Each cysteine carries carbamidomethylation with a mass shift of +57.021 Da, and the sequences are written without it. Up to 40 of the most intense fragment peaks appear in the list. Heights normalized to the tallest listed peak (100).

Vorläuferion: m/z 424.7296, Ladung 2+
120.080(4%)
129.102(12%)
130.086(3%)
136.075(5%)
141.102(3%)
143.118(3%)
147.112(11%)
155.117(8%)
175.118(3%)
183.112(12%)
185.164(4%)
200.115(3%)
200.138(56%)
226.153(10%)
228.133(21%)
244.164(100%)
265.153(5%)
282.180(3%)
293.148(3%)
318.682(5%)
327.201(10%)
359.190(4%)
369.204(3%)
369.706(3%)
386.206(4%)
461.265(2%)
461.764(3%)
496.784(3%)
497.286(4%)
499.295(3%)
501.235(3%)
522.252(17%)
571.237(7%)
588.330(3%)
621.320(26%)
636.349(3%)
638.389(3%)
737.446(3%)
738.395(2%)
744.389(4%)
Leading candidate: NLVYDPK
ID confidence: near certain, 99%
Also possible: -
Molecular formula: C39H61N9O12
Error: +0.8 ppm
Explained intensity: 71%
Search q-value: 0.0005
From protein: Protein sepa-1 (sepa-1, G5EC37)
Position in protein: 306-312
Precursor neutral mass: 847.445 Da
Order not fixed by the main ion series: N1-L2
Peak identities:
244.164	y2
200.138	a2
621.320	y5
228.133	b2
522.252	y4
129.102	y1-18
147.112	y1
327.201	b3
226.153	y2-18
136.075	immonium Y
359.190	y3
130.086	y1-17

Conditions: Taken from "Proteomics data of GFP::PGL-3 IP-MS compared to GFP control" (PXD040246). Sample species: Caenorhabditis elegans. Recorded for this sample: material: embryos; treatment: heat stress (26 °C); extract: GFP-Trap immunoprecipitation. The peptides come from proteins digested with trypsin. The spectra come from Orbitrap Exploris 480, and fragmentation was by HCD.